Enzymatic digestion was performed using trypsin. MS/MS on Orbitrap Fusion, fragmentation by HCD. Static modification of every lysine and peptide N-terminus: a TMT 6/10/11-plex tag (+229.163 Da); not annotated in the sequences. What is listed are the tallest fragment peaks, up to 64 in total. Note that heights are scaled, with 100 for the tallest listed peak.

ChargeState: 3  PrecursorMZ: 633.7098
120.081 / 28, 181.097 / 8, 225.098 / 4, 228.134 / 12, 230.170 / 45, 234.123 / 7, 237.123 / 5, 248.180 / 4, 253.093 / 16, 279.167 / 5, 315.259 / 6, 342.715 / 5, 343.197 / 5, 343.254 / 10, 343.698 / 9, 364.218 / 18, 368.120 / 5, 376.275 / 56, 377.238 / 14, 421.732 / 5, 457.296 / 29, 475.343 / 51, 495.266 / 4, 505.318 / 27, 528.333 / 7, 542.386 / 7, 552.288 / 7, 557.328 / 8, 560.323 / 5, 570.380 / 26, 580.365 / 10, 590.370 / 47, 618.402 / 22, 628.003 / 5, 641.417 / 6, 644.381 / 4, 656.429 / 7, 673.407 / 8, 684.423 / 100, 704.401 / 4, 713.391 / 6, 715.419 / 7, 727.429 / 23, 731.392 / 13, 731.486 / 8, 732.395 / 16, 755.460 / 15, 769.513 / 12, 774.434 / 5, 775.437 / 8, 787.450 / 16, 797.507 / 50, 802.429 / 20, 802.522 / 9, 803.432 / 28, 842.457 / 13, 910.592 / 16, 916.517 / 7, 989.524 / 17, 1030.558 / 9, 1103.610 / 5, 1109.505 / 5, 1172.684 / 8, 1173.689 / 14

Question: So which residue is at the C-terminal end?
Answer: K, lysine.

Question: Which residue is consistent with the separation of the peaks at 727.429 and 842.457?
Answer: The distance between the peaks is 115.028, which fits the residue mass of aspartate (D), 115.027.

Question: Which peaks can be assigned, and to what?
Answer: y1 +K at 376.275 | y2 +V at 475.343 | y3 +D at 590.370 | y4 +H at 727.429 | y4^2 at 364.218 | y5 +D at 842.457 | y5^2 at 421.732 | y6 +F at 989.524 | y6^2 at 495.266 | b1 +I at 343.254 | b2 +N at 457.296 | b3 +L at 570.380 | b4 +N at 684.423 | b5 +I at 797.507 | b6 +I at 910.592 | b8 +FD at 1172.684 | a1 at 315.259 | a3 at 542.386 | a4 at 656.429 | a5 at 769.513 | int DH-28 at 225.098 | int NL at 228.134 | int DH at 253.093 | int DHD at 368.120 | imm. F at 120.081 | tag ion at 230.170

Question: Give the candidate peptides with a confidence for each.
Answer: INLNIIFDHDVK, probability 0.99